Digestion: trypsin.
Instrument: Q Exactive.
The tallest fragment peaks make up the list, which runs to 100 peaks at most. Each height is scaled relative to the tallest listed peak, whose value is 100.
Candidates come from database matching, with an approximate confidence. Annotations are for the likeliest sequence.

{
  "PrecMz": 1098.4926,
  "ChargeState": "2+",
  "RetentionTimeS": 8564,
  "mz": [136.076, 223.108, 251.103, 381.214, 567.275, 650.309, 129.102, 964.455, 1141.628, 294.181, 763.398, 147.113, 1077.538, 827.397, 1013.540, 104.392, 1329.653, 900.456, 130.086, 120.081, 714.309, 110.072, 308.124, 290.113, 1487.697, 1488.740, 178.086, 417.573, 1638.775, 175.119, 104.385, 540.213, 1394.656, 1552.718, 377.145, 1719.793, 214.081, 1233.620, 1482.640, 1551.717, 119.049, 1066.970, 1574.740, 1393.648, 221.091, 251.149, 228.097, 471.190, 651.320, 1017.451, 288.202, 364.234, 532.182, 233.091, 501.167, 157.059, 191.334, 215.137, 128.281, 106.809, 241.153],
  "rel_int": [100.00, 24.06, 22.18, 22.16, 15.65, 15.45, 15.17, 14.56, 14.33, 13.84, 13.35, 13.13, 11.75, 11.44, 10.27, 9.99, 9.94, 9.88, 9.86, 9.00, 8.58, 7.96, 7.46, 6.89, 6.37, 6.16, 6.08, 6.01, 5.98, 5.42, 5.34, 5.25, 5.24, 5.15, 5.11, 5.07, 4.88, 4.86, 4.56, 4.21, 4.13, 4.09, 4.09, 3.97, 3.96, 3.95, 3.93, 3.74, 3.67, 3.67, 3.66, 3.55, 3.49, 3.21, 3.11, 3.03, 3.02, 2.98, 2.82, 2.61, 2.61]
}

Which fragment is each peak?
147.113 (y1 +K), 294.181 (y2 +F), 381.214 (y3 +S), 567.275 (y5 +GE), 714.309 (y6 +M[Oxidation]), 827.397 (y7 +L), 964.455 (y8 +H), 1077.538 (y9 +L), 1233.620 (y11 +GV), 1393.648 (y12 +C[Carbamidomethyl]), 1551.717 (y14 +GT), 1638.775 (y15 +S), 251.103 (b2 +YS), 471.190 (b4 +YG), 1482.640 (b14), 129.102 (y1-H2O), 130.086 (y1-NH3), 650.309 (y6-CH4SO), 763.398 (y7-CH4SO), 900.456 (y8-CH4SO), 1013.540 (y9-CH4SO), 1329.653 (y12-CH4SO), 233.091 (b2-H2O), 540.213 (b5-H2O), 223.108 (a2), 221.091 (internal YG), 251.149 (internal LH), 290.113 (internal SYG-H2O), 308.124 (internal SYG), 364.234 (internal LHL), 110.072 (Imm-H), 120.081 (Imm-F), 136.076 (Imm-Y), 1394.656 (y12 iso1), 1552.718 (y14 iso1)

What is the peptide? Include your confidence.
#1 YSYGSSGTC[Carbamidomethyl]GVLHLM[Oxidation]GESFK [95%]

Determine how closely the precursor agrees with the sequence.
The calculated m/z equals 1098.4904; accordingly, the error equals +2.0 ppm.

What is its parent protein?
Tripartite tricarboxylate transporter family receptor (L490_3873, A0ABR4RAC9), residues 157 to 176.